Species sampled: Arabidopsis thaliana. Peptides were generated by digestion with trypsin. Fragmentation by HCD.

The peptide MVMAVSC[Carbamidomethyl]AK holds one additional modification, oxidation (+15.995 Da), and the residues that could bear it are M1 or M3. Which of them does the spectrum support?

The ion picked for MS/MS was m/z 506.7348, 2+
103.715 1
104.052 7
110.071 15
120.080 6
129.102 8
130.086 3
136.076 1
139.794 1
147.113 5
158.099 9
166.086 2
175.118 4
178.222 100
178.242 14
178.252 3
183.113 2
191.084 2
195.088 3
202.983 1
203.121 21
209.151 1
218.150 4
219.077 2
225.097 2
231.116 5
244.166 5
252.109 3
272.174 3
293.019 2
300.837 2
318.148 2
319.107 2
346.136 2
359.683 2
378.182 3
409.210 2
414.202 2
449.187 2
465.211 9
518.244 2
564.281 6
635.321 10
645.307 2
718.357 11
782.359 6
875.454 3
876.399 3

The modification is assigned to M3: MVM[Oxidation]AVSC[Carbamidomethyl]AK. The evidence from b2 at 231.116 and y7 at 782.359 fits M3 and not M1.

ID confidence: 0.99
Peak annotations: 147.113 is y1 +K, 218.150 is y2 +A, 378.182 is y3 +C[Carbamidomethyl], 465.211 is y4 +S, 564.281 is y5 +V, 635.321 is y6 +A, 782.359 is y7 +M[Oxidation], 231.116 is b2 +MV, 449.187 is b4 +M[Oxidation]A, 129.102 is y1-H2O, 130.086 is y1-NH3, 718.357 is y7-CH4SO, 203.121 is a2, 318.148 is internal VM[Oxidation]A, 319.107 is internal SC[Carbamidomethyl]A, 104.052 is immonium M